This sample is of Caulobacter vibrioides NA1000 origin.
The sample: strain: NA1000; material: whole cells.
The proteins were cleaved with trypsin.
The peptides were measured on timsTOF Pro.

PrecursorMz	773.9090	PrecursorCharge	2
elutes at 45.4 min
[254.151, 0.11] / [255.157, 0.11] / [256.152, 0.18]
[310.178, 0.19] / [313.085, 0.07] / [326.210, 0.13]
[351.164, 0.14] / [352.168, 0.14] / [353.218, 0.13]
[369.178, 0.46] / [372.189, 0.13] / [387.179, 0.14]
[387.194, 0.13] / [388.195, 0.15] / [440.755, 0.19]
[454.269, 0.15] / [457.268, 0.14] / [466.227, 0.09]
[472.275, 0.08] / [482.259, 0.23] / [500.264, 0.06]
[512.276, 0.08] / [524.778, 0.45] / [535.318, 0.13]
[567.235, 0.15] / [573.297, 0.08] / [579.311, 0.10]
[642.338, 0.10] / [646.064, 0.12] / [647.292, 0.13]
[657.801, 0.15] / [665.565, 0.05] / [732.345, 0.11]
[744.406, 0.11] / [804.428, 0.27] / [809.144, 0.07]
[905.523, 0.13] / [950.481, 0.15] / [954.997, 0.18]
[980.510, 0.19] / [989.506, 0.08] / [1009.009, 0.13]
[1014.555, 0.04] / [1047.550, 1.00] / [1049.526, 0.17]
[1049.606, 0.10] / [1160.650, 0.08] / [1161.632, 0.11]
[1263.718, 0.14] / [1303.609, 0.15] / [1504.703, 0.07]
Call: N[Deamidated]GITLPFASVEEIR [low, 55%]
Precursor neutral mass: 1545.803 Da
Fragment matches:
m/z 950.481: y8
m/z 1047.550: y9
m/z 1160.650: y10
m/z 387.194: b4
m/z 500.264: b5
m/z 744.406: b7
m/z 369.178: b4-H2O
m/z 482.259: b5-H2O
m/z 579.311: b6-H2O